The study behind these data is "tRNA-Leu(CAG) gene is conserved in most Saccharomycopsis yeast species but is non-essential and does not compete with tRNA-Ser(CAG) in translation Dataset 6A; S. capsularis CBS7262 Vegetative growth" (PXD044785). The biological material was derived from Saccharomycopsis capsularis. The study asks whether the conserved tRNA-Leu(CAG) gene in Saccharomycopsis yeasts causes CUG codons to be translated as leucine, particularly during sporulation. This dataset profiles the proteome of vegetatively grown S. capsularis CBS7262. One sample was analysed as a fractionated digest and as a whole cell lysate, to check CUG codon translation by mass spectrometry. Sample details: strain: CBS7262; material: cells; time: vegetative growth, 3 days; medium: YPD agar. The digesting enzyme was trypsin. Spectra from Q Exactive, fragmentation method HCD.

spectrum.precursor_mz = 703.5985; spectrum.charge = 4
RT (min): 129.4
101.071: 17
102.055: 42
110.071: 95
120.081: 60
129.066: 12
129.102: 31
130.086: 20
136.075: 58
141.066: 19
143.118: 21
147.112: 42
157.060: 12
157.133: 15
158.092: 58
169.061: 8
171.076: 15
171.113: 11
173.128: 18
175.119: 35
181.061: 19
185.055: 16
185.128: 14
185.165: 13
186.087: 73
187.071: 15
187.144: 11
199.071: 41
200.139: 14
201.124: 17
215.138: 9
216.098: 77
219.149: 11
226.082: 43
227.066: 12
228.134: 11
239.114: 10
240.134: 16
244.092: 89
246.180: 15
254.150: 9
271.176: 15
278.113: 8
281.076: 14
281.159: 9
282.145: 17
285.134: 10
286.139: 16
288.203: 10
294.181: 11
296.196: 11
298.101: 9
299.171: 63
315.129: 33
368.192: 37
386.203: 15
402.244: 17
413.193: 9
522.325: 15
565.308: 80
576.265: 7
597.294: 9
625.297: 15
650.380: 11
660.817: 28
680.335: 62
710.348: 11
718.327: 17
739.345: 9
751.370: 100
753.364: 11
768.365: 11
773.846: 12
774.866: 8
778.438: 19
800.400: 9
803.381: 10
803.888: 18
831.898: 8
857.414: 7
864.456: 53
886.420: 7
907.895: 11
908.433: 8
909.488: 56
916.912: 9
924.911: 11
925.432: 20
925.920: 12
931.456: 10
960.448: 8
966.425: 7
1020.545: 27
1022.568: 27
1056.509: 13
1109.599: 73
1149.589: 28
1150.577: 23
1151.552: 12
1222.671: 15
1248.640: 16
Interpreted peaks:
101.071  Imm-Q
102.055  Imm-E
110.071  Imm-H
120.081  Imm-F
136.075  Imm-Y
143.118  int(AV-CO)
157.133  int(LA-CO)
158.092  y1-NH3+
171.113  int(AV)
175.119  y1+
185.128  int(LA)
187.071  int(DA)
200.139  int(QV-CO)
216.098  a2+
226.082  b2-H2O+
227.066  b2-NH3+
228.134  int(QV)
239.114  int(TH)
244.092  b2+
271.176  y2-NH3+
278.113  int(YN)
285.134  int(FH)
286.139  int(AVD)
288.203  y2+
298.101  b3-NH3+
315.129  b3+
402.244  y3+
413.193  int(FHQ)
565.308  y4+
576.265  b11++
597.294  y15+++
680.335  y5+
718.327  b13++
751.370  y6+
773.846  b14-NH3++
831.898  b15++
864.456  y7+
924.911  b17++
1020.545  y9+
1149.589  y10+
1248.640  y11+
Sequence: NEAVDATHLAEFHQVEGVIADYNIR
Confidence in the match: very high, 99%
Mods: none; Calculated monoisotopic mass: 2810.3624 Da; Precursor mass error: +0.9 ppm; Share of listed intensity explained: 53%; Cleavages seen: 16 of 24; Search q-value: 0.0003; Source protein: phenylalanine--tRNA ligase (DASC09_021290, A0AAV5QJL4); Residues: 356-380; Neutral mass: 2810.365 Da; Order taken from the database: N1-E2, V4-A10, F12-H13